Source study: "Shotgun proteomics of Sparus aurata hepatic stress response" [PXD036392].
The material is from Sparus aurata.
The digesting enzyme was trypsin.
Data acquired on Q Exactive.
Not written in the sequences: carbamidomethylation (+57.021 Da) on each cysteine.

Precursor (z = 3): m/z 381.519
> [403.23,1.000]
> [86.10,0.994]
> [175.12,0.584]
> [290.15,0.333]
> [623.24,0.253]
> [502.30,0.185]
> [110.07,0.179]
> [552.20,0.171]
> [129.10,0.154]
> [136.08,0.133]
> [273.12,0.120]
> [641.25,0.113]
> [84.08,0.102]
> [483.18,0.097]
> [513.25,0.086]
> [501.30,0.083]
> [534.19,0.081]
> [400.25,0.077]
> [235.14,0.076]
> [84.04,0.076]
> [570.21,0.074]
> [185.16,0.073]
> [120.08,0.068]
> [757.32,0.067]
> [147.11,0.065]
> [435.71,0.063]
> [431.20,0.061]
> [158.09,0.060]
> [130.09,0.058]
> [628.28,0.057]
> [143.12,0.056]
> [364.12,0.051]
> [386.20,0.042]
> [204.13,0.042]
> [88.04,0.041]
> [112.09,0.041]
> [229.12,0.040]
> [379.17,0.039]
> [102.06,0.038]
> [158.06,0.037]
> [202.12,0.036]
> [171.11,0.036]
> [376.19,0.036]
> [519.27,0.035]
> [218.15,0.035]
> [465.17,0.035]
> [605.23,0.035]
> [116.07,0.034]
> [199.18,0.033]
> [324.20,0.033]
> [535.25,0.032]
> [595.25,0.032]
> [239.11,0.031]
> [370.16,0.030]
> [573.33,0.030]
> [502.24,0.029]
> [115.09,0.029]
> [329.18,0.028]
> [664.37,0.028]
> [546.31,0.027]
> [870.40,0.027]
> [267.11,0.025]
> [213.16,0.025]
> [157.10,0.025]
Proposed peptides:
  DEHTSAVLDR [near certain]
PTMs: none
Elemental formula: C46H75N15O19
Bond coverage: 6 of 9
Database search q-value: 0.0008
Precursor neutral mass: 1141.535 Da
Order not shown by the fragments: D1-T4
Ion assignments:
84.04: immonium E-H2O
86.10: immonium L/I
88.04: a(1)
102.06: immonium E
110.07: immonium H
112.09: immonium R-NH3
143.12: internal AV-CO
158.09: y(1)-NH3
171.11: internal AV
175.12: y(1)
185.16: internal VL-CO
202.12: y(3)++
213.16: internal VL
229.12: internal LD
239.11: internal HT
267.11: internal EH
273.12: y(2)-NH3
290.15: y(2)
364.12: b(3)-H2O
386.20: y(3)-NH3
403.23: y(3)
465.17: b(4)-H2O
483.18: b(4)
502.30: y(4)
552.20: b(5)-H2O
570.21: b(5)
573.33: y(5)
623.24: b(6)-H2O
641.25: b(6)